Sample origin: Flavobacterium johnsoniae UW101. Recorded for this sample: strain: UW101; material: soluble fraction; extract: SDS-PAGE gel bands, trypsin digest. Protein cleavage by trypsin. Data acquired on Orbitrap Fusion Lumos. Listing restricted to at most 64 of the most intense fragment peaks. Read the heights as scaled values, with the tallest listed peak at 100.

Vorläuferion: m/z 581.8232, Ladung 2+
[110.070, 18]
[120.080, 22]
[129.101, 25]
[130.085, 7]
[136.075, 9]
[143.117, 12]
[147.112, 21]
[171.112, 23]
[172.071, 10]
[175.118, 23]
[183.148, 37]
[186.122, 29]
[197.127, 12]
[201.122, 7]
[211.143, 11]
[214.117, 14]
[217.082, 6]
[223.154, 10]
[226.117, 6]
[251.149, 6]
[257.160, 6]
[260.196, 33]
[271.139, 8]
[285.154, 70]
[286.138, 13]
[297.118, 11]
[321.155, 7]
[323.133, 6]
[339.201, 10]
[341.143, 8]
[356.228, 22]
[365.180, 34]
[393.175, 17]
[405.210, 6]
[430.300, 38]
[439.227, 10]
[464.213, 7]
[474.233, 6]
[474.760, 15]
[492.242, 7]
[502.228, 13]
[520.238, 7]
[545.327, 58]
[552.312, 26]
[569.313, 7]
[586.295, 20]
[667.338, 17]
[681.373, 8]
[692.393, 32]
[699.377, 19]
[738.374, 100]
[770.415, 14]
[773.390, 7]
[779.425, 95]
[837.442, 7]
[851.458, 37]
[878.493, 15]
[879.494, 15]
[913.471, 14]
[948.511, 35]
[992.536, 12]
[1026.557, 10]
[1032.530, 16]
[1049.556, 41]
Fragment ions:
- 120.08: F immonium
- 129.10: y1-H2O+
- 130.09: y1-NH3+
- 143.12: a2+
- 147.11: y1+
- 171.11: b2+
- 257.16: a3+
- 260.20: y2+
- 271.14: int GNV
- 285.15: b3+
- 286.14: int DGI
- 430.30: y4+
- 545.33: y5+
- 692.39: y6+
- 779.43: y7+
- 878.49: y8+
- 879.49: y8+ iso1
- 992.54: y9+
- 1032.53: y10-NH3+
- 1049.56: y10+
Interpretation: IGNVSFDGIIK (99%)
PTMs: none; Precursor mass error: -6.5 ppm; Share of listed intensity explained: 44%; Backbone bonds with an ion: 9 of 10; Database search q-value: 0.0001; Species: Flavobacterium johnsoniae; Stretches of unproven order: G8-I9